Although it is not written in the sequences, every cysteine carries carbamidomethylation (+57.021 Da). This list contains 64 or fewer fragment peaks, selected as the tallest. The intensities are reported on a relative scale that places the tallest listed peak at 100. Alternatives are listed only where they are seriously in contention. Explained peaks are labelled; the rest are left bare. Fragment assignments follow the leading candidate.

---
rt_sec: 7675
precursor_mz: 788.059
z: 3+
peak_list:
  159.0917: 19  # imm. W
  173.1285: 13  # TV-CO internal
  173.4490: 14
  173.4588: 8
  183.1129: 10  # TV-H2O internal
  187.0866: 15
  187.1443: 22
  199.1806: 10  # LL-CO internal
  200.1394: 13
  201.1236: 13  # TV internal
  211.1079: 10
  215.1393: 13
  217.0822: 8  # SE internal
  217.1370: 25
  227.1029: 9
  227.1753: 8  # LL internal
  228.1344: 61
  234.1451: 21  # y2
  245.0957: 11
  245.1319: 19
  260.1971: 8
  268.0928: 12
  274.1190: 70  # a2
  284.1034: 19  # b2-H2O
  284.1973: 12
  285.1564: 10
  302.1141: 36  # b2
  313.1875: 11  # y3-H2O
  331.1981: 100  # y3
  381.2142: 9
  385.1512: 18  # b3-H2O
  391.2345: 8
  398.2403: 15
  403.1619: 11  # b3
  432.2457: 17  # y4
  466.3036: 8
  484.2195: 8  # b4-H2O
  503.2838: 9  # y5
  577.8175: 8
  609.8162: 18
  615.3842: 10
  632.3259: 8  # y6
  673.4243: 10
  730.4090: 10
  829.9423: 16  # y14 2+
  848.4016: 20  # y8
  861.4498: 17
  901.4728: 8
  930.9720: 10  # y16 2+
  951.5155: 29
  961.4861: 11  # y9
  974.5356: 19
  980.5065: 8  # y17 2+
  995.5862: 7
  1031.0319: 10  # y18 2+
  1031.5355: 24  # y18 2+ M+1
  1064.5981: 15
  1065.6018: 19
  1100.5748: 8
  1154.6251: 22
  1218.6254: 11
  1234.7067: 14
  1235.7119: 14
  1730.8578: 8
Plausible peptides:
1. DWTVSDLREWLLSEEATPSK | 0.99
Monoisotopic mass: 2361.1489 Da; Share of listed intensity explained: 48%; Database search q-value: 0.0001
Further peaks fit a co-eluting peptide: INIGLLYDVNSILK, 2+, precursor 787.96. Ions: b2 228.1344, y2 260.1971, b4 398.2403, y6 673.4243, y8 951.5155, y9 1064.5981, y11 1234.7067

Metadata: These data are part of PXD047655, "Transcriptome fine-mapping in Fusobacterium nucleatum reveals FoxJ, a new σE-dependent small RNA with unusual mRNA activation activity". Species of origin: Fusobacterium nucleatum subsp. nucleatum ATCC 23726. Experimental condition: strain: ATCC 23726; material: cells; genome: NZ_CP028109.1. Digestion protease: trypsin. The peptide ions were fragmented by HCD; the mass spectrometer was Orbitrap Fusion.